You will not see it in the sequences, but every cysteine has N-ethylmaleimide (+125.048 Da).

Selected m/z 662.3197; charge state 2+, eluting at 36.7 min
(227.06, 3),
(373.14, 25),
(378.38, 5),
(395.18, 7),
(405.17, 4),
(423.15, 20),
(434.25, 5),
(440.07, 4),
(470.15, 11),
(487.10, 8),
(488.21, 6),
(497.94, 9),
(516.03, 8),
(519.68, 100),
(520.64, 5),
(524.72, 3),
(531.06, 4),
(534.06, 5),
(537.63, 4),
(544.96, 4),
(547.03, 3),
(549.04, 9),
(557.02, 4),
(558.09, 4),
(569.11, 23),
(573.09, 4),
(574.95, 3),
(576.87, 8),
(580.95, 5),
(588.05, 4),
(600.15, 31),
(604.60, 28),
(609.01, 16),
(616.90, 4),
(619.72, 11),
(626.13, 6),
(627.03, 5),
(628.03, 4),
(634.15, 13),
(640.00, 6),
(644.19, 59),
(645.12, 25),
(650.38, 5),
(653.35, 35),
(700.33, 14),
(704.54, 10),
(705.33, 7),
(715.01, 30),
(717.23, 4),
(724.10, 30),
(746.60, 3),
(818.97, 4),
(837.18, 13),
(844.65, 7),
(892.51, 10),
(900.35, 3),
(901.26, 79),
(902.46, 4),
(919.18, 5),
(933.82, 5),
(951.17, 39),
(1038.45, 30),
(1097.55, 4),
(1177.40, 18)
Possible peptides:
1) DAVHWDINPEK [99%]
Calculated mass: 1322.6255 Da
Mass error: -0.5 ppm
Explained intensity: 63%
Cleavages seen: 9 of 10
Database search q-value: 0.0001
Order taken from the database: P9-E10
Assignments:
y3	373.14
a4	395.18
b4-18	405.17
b4	423.15
y4-17	470.15
y4	487.10
y8^2	519.68
y9^2	569.11
y5	600.15
y10^2	604.60
b5	609.01
precursor-18^2	653.35
y6	715.01
b6	724.10
b7	837.18
y7	901.26
y7 M+1	902.46
b8	951.17
y8	1038.45
b10	1177.40

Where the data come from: Peptides were generated by digestion with trypsin. Instrument: Orbitrap Fusion Lumos; fragmentation: CID. Low-resolution MS/MS; allow 0.5 m/z on fragment masses.